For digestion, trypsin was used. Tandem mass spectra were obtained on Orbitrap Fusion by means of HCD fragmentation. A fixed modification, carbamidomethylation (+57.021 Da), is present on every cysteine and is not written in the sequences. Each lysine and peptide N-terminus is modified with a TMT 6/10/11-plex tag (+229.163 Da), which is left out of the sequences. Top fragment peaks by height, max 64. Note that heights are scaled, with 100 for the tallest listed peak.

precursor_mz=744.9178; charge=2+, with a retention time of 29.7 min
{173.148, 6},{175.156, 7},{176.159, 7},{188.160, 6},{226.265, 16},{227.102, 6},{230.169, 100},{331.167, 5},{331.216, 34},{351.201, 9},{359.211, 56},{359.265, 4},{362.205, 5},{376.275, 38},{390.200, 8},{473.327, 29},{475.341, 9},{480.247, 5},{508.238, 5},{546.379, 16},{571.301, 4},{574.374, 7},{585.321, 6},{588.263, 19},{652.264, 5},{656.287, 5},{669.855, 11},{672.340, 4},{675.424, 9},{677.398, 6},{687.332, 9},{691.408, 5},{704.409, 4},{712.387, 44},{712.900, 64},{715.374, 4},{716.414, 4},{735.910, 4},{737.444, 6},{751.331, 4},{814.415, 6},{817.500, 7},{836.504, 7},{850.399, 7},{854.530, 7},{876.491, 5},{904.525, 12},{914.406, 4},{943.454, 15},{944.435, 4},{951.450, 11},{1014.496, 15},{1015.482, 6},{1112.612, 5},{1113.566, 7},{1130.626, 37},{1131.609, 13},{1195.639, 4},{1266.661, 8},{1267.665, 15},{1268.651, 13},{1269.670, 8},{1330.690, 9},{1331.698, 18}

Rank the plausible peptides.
{"EPESAAEAVK": "99%"}

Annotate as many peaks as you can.
tag ion (230.169), b1 (359.211), y1 (376.275), y9 (1130.626), a1 (331.216), y3 (546.379), b7 (943.454), b8 (1014.496), y7 (904.525), y4 (675.424), y2 (475.341), b9 (1113.566), y6 (817.500), b6 (814.415), y9-18 (1112.612), b4 (672.340), precursor-18(2+) (735.910)

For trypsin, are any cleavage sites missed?
Zero missed sites.

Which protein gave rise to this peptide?
ATP-dependent clpX-like chaperone, mitochondrial (CLPX, O76031), residues 149 to 158.

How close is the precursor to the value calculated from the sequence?
-1.8 ppm, based on a calculated m/z of 744.9191.